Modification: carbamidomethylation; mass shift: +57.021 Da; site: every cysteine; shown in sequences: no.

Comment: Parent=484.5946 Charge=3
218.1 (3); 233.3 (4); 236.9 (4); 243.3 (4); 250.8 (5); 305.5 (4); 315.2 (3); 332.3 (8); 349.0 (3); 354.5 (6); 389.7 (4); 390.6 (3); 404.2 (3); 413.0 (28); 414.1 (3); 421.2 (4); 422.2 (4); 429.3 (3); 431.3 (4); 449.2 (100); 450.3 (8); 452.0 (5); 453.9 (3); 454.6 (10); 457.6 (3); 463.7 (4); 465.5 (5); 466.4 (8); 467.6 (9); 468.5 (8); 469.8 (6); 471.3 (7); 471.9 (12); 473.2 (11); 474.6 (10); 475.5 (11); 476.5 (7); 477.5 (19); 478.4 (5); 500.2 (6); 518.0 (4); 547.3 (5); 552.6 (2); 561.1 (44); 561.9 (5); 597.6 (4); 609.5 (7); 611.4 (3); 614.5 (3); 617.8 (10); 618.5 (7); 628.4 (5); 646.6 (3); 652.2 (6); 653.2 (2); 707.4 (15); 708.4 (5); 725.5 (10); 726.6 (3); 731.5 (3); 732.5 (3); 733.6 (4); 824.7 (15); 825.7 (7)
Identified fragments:
614.5  y5
824.7  y7 +PI
413.0  y7(2+)
561.1  y10(2+) +PAQ
617.8  y11(2+) +N
218.1  b2 +CG
332.3  b3 +N
429.3  b4 +P
628.4  b6 +AQ
725.5  b7 +P
467.6  y4-18
707.4  b7-18
475.5  b9-18(2+)
708.4  b7-18 isotope
726.6  b7 isotope
825.7  y7 isotope
Likeliest peptide: CGNPAQPIEKPLK [0.99]
PTMs: only the fixed ones; Calculated monoisotopic mass: 1450.7602 Da; Precursor error: +1.2 ppm; Bonds covered: 6 of 12; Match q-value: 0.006; Organism: Leishmania infantum; Neutral mass: 1450.762 Da; Specificity: one end was not made by the enzyme

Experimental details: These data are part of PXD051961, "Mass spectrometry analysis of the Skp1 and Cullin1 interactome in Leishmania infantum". Source species: Leishmania infantum. Sample details: material: promastigote cells; genotype: 3xmyc-mCherry::SKP1 tagged; treatment: anti-myc pull-down, bait SKP1; extract: anti-myc immunoprecipitate, on-bead tryptic digest. The proteins had been digested by trypsin. The mass spectrometer used was LTQ Orbitrap Velos, with CID as the fragmentation method. Expect fragment mass errors of up to 0.5 m/z.